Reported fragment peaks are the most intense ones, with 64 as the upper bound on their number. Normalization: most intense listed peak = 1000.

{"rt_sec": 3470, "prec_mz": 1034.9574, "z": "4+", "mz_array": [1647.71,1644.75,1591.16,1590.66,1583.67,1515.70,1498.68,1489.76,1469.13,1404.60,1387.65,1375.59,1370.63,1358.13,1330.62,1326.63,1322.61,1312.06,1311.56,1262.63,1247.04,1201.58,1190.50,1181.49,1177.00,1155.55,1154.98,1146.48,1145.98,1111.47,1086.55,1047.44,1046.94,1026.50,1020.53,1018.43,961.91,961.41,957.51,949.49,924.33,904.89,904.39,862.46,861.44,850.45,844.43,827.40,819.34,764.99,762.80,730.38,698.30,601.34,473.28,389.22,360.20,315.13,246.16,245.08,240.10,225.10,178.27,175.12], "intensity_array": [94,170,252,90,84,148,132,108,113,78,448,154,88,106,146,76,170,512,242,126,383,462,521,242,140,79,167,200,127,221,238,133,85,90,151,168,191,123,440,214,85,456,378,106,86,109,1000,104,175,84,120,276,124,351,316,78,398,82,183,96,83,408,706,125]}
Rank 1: SHPENDEDREGEELK(+42.01)NNGESAIEQGEDEINEQLNAR (probable, 90%)
Mods: acetylation on K15; Formula: C165H258N52O73; Error: -1.7 ppm; Cleavages seen: 25 of 35; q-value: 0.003; Protein match: DNA replication licensing factor MCM2 (MCM2, P29469); Taxon: Saccharomyces cerevisiae; Observed mass: 4135.800 Da; Order taken from the database: S1-H2, P3-D8, R9-E13
Assignments:
175.12: y1
225.10: b2
245.08: DE internal
246.16: y2
315.13: EQG internal
360.20: y3
473.28: y4
601.34: y5
698.30: b18^3+
730.38: y6
762.80: b13^2+
819.34: b14^2+
827.40: y7-17
844.43: y7
904.39: b15^2+
904.89: b15^2+ 13C
924.33: b8
957.51: y8
961.41: b16^2+
961.91: b16^2+ 13C
1018.43: b17^2+
1046.94: b18^2+
1047.44: b18^2+ 13C
1086.55: y9
1111.47: b19^2+
1145.98: b20-18^2+
1146.48: b20-17^2+
1154.98: b20^2+
1181.49: b21-18^2+
1190.50: b21^2+
1201.58: y10
1247.04: b22^2+
1311.56: b23^2+
1312.06: b23^2+ 13C
1330.62: y11
1370.63: y12-17
1375.59: b24^2+
1387.65: y12
1498.68: y13-17
1515.70: y13
1590.66: b28^2+
1591.16: b28^2+ 13C
1644.75: y14

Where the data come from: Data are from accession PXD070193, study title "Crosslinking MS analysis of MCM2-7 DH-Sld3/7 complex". The sample analysed here came from Saccharomyces cerevisiae. Sample details: run type: fraction series; material: purified MCM2-7 double hexamer-Sld3/Sld7 protein complex; treatment: BS3 crosslinking; dose: 5 mM BS3; extract: tryptic peptides, size exclusion enriched crosslinked peptides; fraction: SEC fraction 7. The digestion used trypsin. Data acquired on Orbitrap Fusion Lumos.